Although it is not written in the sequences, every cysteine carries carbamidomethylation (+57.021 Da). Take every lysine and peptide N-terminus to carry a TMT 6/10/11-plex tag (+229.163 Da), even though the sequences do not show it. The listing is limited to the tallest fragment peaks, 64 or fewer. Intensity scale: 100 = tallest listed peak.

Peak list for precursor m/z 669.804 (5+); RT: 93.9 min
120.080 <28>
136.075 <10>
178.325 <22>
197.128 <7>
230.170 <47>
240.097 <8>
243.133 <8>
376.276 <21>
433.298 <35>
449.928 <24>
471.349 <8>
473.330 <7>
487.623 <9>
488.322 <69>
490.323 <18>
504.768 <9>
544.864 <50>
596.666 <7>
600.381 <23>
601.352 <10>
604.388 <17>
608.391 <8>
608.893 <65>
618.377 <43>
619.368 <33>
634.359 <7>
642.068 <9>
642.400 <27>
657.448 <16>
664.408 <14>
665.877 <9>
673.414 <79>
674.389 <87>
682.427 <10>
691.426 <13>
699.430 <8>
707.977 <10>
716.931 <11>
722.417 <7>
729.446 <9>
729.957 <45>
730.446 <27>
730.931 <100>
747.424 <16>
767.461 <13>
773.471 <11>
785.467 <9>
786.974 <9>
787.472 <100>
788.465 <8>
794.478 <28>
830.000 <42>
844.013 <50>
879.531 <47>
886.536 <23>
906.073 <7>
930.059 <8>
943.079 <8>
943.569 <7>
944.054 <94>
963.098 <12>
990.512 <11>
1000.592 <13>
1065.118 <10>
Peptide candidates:
  FLEQQN[+0.9840]KILLAELEQLKGQGK | highly likely, 85%
  FLEQQ[+0.9840]NKILLAELEQLKGQGK | less likely, 15%
Modified residues: deamidation on N6
Elemental formula: C141[13C]16H262N32[15N]4O42
Theoretical neutral mass: 3343.9891 Da
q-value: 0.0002
Taxon: Homo sapiens
Order not fixed by the main ion series: F1-L2, Q5-N6, G18-Q19
Identified fragments, taking the likeliest candidate: 120.080 is Imm-F, 230.170 is cleaved tag, 243.133 is internal LE, 376.276 is y1, 433.298 is y2, 471.349 is internal KI, 488.322 is y5 2+, 490.323 is b2, 544.864 is y6 2+, 600.381 is y7-NH3 2+, 601.352 is b3-H2O, 608.893 is y7 2+, 618.377 is y4, 619.368 is b3, 664.408 is y8-H2O 2+, 665.877 is b7-NH3 2+, 673.414 is y8 2+, 674.389 is b7 2+, 722.417 is b8-NH3 2+, 729.957 is y9 2+, 730.931 is b8 2+, 747.424 is b4, 785.467 is y10-H2O 2+, 787.472 is b9 2+, 794.478 is y10 2+, 830.000 is y11 2+, 844.013 is b10 2+, 879.531 is b11 2+, 886.536 is y12 2+, 943.079 is y13 2+, 944.054 is b12 2+, 990.512 is b6, 1000.592 is b13 2+, 1065.118 is b14 2+

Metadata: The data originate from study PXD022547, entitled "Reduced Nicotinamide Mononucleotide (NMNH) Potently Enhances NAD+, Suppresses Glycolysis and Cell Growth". Sample from Homo sapiens. Sample details: material: cultured cells. For digestion, trypsin was used. Tandem mass spectra were obtained on Orbitrap Fusion Lumos by means of HCD fragmentation.